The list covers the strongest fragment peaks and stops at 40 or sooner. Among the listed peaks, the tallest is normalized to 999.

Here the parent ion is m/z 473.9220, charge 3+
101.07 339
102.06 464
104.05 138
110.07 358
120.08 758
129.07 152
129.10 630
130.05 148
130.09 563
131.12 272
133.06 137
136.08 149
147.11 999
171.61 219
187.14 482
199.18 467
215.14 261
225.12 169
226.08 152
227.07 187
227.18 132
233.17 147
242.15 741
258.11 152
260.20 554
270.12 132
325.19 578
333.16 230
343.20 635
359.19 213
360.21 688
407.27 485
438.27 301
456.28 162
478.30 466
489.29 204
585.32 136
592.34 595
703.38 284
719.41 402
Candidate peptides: {"LQTLEDQNAFLK": "99%"}
Modifications: none
Calculated monoisotopic mass: 1418.7405 Da
Matched intensity: 69%
Precursor neutral mass: 1418.744 Da
Residues whose order the peaks leave open: L1-Q2, D6-Q7
Peak annotations: 101.07 -> imm. Q; 102.06 -> imm. E; 120.08 -> imm. F; 129.10 -> y1-H2O+; 130.09 -> y1-NH3+; 147.11 -> y1+; 187.14 -> internal TL-CO; 215.14 -> internal TL; 225.12 -> b2-NH3+; 242.15 -> b2+; 260.20 -> y2+; 325.19 -> b3-H2O+; 333.16 -> internal NAF; 343.20 -> b3+; 407.27 -> y3+; 438.27 -> b4-H2O+; 456.28 -> b4+; 478.30 -> y4+; 585.32 -> b5+; 592.34 -> y5+; 703.38 -> y6-NH3+

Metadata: The biological material was derived from Maribacter sp. MAR_2009_72. Cells pelleted, bead-beating lysis, short SDS-PAGE run, in-gel trypsin digestion, C18 desalting; EASY-nLC 1200 with self-packed C18 column, 85 min gradient, Q Exactive HF data-dependent top 15 acquisition, label-free quantification. Experimental condition: strain: MAR_2009_72 (DSM 29384); material: cells; medium: HaHa_100V with 0.3 g/L casamino acids; treatment: galactose; dose: 2 g/L; time: harvest at OD600 0.25. Digestion: trypsin. Instrument: Q Exactive HF; fragmentation: HCD.